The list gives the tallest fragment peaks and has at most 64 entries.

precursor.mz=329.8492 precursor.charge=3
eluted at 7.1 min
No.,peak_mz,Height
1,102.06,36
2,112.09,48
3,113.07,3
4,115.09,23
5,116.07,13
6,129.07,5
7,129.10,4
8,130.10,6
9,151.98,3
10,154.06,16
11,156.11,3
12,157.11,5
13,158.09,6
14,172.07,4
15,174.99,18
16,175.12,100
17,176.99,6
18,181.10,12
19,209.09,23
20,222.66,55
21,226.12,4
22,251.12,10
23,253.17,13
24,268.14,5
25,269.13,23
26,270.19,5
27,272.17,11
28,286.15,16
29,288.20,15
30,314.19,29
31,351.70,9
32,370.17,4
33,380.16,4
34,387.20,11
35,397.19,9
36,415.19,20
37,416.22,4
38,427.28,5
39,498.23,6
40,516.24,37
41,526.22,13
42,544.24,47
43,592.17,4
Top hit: EREELRR
Reliability: 0.60
Measured neutral mass: 986.526 Da
Explained peaks:
175.12	y1
222.66	y3++
112.09	Imm-R-NH3
544.24	b4
516.24	a4
102.06	a1
314.19	y2-NH3
269.13	b2-NH3
415.19	b3
286.15	b2
526.22	b4-H2O
387.20	a3
351.70	y5++
397.19	b3-H2O
158.09	y1-NH3
427.28	y3-NH3
157.11	y1-H2O
268.14	b2-H2O
270.19	int(LR)

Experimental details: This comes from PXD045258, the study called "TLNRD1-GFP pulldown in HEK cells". Sampled organism(s): Homo sapiens. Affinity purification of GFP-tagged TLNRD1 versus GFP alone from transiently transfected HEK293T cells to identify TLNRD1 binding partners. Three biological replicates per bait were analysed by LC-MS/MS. The sample: strain: HEK293T; material: cell lysate; genotype: transient expression of GFP-TLNRD1; treatment: GFP-TLNRD1 bait; medium: DMEM with 10% fetal bovine serum; extract: GFP-Trap pulldown. Digested with trypsin. Which instrument and fragmentation? Orbitrap Fusion Lumos and HCD.